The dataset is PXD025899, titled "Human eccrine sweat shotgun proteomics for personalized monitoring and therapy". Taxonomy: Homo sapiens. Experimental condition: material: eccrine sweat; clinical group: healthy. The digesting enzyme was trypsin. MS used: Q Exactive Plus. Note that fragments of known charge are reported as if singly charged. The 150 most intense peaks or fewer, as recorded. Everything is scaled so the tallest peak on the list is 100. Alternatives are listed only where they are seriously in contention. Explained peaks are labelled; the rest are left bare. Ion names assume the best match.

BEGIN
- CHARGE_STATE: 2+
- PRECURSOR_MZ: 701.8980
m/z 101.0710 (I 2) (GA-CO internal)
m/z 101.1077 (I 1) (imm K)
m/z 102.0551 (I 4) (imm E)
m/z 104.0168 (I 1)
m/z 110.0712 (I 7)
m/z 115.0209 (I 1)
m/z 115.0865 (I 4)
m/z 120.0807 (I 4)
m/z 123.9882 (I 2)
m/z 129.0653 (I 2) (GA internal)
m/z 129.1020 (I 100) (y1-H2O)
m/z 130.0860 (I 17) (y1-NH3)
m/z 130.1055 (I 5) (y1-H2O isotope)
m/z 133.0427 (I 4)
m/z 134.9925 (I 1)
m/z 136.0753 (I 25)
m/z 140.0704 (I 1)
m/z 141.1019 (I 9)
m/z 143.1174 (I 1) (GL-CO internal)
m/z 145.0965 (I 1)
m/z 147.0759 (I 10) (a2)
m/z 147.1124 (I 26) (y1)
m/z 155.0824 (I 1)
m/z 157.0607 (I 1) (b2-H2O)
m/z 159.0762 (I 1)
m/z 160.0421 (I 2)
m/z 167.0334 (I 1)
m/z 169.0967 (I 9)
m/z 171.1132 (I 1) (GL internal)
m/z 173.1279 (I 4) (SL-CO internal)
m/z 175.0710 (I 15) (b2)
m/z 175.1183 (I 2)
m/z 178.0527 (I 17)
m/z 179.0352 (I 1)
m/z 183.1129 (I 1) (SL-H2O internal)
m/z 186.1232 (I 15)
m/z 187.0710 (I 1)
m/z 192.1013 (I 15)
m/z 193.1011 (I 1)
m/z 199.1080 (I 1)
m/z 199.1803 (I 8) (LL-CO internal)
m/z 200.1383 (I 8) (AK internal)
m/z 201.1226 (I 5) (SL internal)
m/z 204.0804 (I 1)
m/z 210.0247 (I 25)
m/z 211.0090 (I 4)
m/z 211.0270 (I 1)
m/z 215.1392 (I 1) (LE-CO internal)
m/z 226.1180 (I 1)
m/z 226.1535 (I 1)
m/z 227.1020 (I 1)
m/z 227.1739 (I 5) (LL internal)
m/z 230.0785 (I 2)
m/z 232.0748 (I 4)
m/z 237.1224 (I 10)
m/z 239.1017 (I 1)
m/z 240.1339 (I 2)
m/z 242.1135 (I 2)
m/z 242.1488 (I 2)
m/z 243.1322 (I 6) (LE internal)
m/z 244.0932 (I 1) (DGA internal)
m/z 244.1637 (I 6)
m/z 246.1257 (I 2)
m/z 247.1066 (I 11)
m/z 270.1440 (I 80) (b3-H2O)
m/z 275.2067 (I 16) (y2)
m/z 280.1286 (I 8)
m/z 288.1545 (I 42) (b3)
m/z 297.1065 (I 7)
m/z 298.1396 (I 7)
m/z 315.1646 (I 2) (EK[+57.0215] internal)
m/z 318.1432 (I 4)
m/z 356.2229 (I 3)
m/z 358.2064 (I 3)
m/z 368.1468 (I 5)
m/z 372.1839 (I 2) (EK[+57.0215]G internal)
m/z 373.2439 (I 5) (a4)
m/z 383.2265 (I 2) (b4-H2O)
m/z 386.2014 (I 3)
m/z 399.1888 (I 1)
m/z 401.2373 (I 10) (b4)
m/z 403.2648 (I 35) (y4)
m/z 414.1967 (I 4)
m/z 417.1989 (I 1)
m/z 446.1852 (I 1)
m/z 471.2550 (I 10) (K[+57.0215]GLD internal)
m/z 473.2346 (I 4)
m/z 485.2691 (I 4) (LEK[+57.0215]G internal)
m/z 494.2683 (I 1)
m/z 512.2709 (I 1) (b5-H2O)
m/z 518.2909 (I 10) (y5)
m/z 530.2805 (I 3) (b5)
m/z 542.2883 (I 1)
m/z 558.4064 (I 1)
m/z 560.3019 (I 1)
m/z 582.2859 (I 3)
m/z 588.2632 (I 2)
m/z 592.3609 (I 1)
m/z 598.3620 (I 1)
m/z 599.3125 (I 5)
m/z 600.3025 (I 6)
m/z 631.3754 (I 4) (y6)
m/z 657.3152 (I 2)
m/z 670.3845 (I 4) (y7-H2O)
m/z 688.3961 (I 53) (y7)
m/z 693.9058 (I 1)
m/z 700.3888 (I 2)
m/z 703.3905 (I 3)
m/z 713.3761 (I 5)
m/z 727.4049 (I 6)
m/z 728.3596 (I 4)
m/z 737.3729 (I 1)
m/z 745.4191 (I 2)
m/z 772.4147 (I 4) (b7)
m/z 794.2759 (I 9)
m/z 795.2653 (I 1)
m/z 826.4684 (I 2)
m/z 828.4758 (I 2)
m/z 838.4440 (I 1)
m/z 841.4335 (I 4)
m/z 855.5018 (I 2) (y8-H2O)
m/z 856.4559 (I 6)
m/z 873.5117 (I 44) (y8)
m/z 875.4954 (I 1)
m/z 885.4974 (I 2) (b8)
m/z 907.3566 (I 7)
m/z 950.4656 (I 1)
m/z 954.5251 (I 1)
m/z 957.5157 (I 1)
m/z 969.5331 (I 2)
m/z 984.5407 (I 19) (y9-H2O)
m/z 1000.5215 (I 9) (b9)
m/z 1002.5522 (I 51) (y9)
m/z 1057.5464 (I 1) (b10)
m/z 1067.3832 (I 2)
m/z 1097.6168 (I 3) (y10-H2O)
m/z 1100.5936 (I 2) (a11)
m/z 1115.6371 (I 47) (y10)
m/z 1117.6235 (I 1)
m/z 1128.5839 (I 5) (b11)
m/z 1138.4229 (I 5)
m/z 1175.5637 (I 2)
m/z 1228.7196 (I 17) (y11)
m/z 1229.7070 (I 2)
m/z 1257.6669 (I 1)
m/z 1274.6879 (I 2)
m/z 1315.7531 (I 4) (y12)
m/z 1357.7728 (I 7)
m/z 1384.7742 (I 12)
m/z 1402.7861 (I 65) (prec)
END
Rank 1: SSLLEK[+57.0215]GLDGAKK
Chance of being right: 75%
Runners-up: nothing close
Neutral mass: 1401.781 Da